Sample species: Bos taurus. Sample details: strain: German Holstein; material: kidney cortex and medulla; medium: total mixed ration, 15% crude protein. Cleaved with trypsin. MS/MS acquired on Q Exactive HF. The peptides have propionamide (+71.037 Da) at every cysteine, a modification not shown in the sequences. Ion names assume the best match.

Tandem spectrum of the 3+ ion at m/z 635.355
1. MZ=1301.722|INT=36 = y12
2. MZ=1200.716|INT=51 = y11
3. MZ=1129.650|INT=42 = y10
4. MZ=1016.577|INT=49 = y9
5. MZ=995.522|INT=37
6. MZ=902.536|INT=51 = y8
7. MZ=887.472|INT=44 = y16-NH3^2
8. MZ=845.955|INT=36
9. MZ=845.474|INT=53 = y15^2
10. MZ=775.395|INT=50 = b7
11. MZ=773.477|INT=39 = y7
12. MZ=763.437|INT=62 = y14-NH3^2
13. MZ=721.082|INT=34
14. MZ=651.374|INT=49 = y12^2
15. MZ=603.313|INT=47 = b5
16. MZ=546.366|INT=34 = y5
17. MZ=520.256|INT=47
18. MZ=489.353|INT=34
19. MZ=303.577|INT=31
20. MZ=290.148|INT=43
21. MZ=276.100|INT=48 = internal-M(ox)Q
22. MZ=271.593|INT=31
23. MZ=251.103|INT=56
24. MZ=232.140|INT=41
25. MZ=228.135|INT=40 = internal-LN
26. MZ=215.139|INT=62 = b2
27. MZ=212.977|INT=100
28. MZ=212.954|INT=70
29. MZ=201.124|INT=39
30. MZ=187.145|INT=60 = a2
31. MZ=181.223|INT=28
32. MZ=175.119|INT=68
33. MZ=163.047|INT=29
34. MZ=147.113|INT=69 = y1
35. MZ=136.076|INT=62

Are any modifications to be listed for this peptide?
Yes, the peptide has oxidation on M3.

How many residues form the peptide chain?
Residue count: 17.

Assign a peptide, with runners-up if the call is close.
LTM(ox)QITALNENLGTIKK [firm, 99%]

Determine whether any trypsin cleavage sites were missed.
1 altogether: after K16.

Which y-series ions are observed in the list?
y1, y5, y7, y8, y9, y10, y11, y12 and y15.

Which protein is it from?
Early endosome antigen 1 (EEA1, A0AAA9T7M1), residues 1294 to 1310.